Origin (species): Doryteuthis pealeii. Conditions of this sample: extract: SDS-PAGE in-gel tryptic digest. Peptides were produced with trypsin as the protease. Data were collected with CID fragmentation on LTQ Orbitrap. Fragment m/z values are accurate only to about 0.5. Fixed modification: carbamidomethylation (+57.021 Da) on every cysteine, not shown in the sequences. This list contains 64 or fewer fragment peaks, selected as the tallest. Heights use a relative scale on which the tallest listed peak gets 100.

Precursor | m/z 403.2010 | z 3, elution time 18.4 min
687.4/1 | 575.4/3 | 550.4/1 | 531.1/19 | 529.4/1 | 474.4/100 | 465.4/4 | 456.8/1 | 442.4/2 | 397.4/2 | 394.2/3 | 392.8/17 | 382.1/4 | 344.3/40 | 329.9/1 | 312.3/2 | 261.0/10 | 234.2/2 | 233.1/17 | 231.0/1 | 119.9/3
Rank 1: FLYPHDM[Oxidation]LR
Confidence: very strong
Alternative assignments: none
Calculated mass: 1206.5856 Da
Share of listed intensity explained: 89%
Bond coverage: 5 of 8
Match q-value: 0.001
Observed mass: 1206.581 Da
Residues the ladder does not order: D6-R9
Identified fragments: 233.1 [a2]; 261.0 [b2 or b4++]; 344.3 [y5++]; 392.8 [y6++]; 465.4 [y7-H2O++]; 474.4 [y7++]; 531.1 [y8++]; 550.4 [y4]; 687.4 [y5]